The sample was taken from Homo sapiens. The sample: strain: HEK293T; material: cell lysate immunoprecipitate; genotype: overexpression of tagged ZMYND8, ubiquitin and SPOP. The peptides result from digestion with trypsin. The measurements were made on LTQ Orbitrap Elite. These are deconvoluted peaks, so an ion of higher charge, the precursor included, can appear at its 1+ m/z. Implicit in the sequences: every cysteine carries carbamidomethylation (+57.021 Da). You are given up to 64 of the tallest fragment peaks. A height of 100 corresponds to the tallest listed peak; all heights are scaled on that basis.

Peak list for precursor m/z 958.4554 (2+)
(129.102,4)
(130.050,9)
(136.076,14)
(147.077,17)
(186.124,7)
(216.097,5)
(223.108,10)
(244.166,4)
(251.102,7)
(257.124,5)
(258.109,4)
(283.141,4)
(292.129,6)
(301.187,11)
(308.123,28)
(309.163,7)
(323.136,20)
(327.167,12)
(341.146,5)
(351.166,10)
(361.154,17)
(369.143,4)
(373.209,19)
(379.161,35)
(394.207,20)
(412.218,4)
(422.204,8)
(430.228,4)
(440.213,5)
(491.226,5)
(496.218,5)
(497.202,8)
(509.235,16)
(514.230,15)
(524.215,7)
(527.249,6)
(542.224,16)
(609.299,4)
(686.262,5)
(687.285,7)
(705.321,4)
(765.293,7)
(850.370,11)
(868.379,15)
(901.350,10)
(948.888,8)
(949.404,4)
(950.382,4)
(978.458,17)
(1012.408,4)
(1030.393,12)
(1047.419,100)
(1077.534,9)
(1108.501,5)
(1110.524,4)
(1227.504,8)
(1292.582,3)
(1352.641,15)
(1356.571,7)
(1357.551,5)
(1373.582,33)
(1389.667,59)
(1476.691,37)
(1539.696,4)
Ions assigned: y3 +PEK = 373.209, y8 = 978.458, y9 +V = 1077.534, y12 +PSQ = 1389.667, y13 +S = 1476.691, b3 +EPN = 341.146, b4 +V = 440.213, b5 +S = 527.249, y1-H2O = 129.102, b3-H2O = 323.136, b4-H2O = 422.204, b5-H2O = 509.235, a4 = 412.218
Top hit: EPNVSPSQVTENNFPEK
How sure: 0.90
Calculated monoisotopic mass: 1914.8959 Da
Precursor error: +0.2 ppm
Explained intensity: 27%
Bonds covered: 6 of 16
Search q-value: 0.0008
From protein: OTU domain-containing protein 4 (OTUD4, Q01804)
Protein's organism: Homo sapiens